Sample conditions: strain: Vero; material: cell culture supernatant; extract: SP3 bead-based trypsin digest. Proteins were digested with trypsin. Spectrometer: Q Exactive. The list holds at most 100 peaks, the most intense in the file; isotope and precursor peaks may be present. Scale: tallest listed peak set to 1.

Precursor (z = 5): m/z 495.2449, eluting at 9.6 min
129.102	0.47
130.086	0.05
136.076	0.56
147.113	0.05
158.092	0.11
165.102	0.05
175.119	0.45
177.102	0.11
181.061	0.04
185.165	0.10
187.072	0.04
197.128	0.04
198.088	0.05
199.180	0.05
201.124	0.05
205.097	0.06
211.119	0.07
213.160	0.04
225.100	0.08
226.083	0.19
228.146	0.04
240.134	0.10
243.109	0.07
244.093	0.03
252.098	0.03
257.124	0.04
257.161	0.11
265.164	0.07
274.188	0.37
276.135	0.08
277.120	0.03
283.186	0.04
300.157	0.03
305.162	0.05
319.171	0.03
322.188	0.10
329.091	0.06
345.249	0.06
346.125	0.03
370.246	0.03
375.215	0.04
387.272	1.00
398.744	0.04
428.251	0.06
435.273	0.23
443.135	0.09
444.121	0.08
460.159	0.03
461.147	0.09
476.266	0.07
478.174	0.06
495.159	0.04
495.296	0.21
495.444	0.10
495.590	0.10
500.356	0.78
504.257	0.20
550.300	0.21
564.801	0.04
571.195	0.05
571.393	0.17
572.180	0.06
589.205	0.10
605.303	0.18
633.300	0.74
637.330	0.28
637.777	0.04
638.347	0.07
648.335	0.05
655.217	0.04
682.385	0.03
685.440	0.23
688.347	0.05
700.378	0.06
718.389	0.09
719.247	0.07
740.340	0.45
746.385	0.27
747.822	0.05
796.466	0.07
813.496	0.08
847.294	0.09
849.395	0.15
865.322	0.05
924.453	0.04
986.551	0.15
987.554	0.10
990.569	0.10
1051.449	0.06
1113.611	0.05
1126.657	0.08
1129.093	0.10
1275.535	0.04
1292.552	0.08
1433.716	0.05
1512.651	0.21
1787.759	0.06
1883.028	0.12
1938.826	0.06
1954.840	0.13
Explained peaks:
175.119  y1 +R
274.188  y2 +V
387.272  y3 +I
500.356  y4 +L
571.393  y5 +A
685.440  y6 +N
813.496  y7 +Q
243.109  b2 +QN
461.147  b4 +CD
589.205  b5 +Q
865.322  b7 +FE
1292.552  b11
1512.651  b13 +YG
1787.759  b15 +FQ
158.092  y1-NH3
257.161  y2-NH3
370.246  y3-NH3
796.466  y7-NH3
225.100  b2-H2O
226.083  b2-NH3
329.091  b3-NH3
443.135  b4-H2O
444.121  b4-NH3
571.195  b5-H2O
572.180  b5-NH3
719.247  b6-NH3
1275.535  b11-NH3
637.777  b11-H2O^2+
747.822  b13-H2O^2+
1954.840  b17-H2O
177.102  int. GF-CO
185.165  int. IV-CO
187.072  int. GE
205.097  int. GF
213.160  int. IV
244.093  int. DQ
276.135  int. QF
277.120  int. FE
300.157  int. LGE
428.251  int. EKLG
136.076  imm. Y
Peptide call: QNCDQFEKLGEYGFQNALIVR, high, 99%
Elemental formula: C109H166N30O34S; Monoisotopic mass: 2471.1903 Da; Precursor error: -0.9 ppm; Intensity explained: 49%; Bonds covered: 13 of 20; Precursor neutral mass: 2471.188 Da
Likely interfering peptide: ARFEELCSDLFR/3 at m/z 495.91, with b2 228.146, y2 322.188, b3 375.215, y3 435.273, b4 504.257, y4 550.300, b5 633.300, y5 637.330, y6 740.340, b6 746.385, b7 849.395, b9 1051.449